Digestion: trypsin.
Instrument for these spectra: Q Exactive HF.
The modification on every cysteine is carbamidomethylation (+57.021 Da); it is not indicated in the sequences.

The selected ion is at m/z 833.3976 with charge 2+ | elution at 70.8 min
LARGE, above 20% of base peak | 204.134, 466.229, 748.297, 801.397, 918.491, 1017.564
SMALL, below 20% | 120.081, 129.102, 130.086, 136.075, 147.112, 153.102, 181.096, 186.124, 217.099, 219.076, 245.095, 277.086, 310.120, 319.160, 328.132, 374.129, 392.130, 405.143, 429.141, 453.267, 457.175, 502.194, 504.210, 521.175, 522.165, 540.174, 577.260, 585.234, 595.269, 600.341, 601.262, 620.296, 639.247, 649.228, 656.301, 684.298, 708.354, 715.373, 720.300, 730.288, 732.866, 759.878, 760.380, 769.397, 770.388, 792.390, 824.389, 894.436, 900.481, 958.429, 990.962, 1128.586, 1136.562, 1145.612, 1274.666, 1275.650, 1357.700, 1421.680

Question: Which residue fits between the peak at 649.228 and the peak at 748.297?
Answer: Peak-to-peak difference 99.069; matches valine (V), residue mass 99.068.

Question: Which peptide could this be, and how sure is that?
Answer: M[Oxidation]PM[Oxidation]EQVPILEFDGK
Confidence: 99%

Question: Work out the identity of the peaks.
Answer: imm(F) (120.081), y1-H2O (129.102), y1-NH3 (130.086), y1 (147.112), b2-CH4SO (181.096), y2-H2O (186.124), y2 (204.134), a2 (217.099), b2 (245.095), int M[Oxidation]E (277.086), y3 (319.160), b3-CH4SO (328.132), b3 (392.130), int M[Oxidation]EQ (405.143), int PILE (453.267), b4-CH4SO (457.175), y4 (466.229), int PM[Oxidation]EQ (502.194), int M[Oxidation]EQV (504.210), b4 (521.175), y5-H2O (577.260), b5-CH4SO (585.234), y5 (595.269), int PILEF (600.341), int PM[Oxidation]EQV (601.262), b5 (649.228), b6-CH4SO (684.298), y6 (708.354), a6 (720.300), b6-H2O (730.288), b6 (748.297), y13^2 (759.878), y13^2 M+1 (760.380), parent-CH4SO^2 (801.397), parent-H2O^2 (824.389), b8-CH4SO (894.436), y8-H2O (900.481), y8 (918.491), b8 (958.429), y9 (1017.564), y10-NH3 (1128.586), b10-CH4SO (1136.562), y10 (1145.612), y11 (1274.666), y12-CH4SO (1357.700)

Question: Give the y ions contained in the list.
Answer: y1, y2, y3, y4, y5, y6, y8, y9, y10, y11 and y13.